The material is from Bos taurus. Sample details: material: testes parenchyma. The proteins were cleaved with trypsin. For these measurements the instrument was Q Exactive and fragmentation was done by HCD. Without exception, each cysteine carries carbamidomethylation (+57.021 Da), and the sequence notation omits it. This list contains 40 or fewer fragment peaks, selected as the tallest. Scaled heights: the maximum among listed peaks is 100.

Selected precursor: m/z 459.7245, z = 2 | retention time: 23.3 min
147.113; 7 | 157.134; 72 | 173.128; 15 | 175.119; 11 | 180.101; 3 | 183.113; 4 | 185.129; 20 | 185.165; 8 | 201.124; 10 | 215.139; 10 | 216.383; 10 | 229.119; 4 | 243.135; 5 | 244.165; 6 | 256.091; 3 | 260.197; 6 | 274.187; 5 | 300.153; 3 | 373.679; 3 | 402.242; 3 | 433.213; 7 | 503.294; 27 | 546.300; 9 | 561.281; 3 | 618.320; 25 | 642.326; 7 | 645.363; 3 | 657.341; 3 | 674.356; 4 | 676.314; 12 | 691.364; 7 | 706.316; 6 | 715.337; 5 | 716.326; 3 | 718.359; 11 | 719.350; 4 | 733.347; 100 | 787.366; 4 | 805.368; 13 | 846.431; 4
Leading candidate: IEDGEDLK (prob. 90%)
PTMs: none; Molecular formula: C38H63N9O17; Mass error: +0.3 ppm; Source protein: Myosin IXB (MYO9B, E1BNV7); Protein positions: 375-382; Precursor neutral mass: 917.434 Da; Residues the ladder does not order: G4-D6
Peak annotations: y7 at 805.368, y6 at 676.314, a2 at 215.139, y1 at 147.113, y2 at 260.197, b2 at 243.135, y5 at 561.281